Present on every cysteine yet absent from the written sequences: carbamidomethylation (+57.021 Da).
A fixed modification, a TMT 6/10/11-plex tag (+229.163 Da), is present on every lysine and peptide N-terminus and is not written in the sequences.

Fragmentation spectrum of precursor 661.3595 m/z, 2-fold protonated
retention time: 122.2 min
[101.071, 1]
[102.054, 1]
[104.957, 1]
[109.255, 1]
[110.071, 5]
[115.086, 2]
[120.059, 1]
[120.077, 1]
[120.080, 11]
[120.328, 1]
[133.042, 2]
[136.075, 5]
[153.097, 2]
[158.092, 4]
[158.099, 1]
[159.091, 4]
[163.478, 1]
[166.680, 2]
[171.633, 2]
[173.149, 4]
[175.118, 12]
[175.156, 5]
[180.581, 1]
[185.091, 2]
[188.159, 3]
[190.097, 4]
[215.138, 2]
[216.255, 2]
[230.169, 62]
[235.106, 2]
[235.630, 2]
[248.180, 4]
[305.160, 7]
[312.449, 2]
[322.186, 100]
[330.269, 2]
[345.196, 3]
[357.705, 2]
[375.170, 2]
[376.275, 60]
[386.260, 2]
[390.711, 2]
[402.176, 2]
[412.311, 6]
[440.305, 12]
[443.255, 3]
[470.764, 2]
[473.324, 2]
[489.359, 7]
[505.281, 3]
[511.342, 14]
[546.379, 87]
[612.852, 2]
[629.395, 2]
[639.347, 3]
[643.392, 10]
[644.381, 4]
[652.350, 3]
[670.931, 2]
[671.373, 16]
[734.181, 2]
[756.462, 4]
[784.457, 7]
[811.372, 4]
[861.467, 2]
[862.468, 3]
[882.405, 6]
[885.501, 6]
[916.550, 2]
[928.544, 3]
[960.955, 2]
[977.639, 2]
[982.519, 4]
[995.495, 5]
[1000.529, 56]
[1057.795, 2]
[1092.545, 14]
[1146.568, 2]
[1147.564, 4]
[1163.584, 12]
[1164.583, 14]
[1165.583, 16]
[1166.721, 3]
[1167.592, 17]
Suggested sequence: PLACLTDFR
Estimated probability: 0.99
Other possibilities: none
Elemental formula: C56[13C]4H97N14[15N]O16S
Theoretical neutral mass: 1320.7063 Da
Error: -1.4 ppm
Share of listed intensity explained: 48%
Source protein: FMN hydroxy acid dehydrogenase domain-containing protein (HAO2, A0ABI8A0E3)
Protein positions: 2-10
Measured neutral mass: 1320.704 Da
Residues whose order the peaks leave open: none
Peak labels:
* 175.12 = y1
* 322.19 = y2
* 811.37 = y6
* 882.41 = y7
* 995.50 = y8
* 440.31 = b2
* 511.34 = b3
* 671.37 = b4
* 784.46 = b5
* 885.50 = b6
* 1000.53 = b7
* 158.09 = y1-17
* 305.16 = y2-17
* 982.52 = b7-18
* 412.31 = a2
* 756.46 = a5
* 652.35 = parent-18^2
* 375.17 = int. CLT
* 120.08 = immonium F
* 133.04 = immonium C(cam)
* 230.17 = intact tag

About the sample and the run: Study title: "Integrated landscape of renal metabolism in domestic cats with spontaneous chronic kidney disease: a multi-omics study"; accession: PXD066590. Species: Felis catus. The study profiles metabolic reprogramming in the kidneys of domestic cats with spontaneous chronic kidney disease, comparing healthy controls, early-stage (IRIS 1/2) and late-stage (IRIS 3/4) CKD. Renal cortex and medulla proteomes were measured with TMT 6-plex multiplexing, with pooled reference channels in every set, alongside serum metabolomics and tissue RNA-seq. Sample details: material: kidney cortex. Digested with trypsin. MS instrument: Orbitrap Fusion Lumos.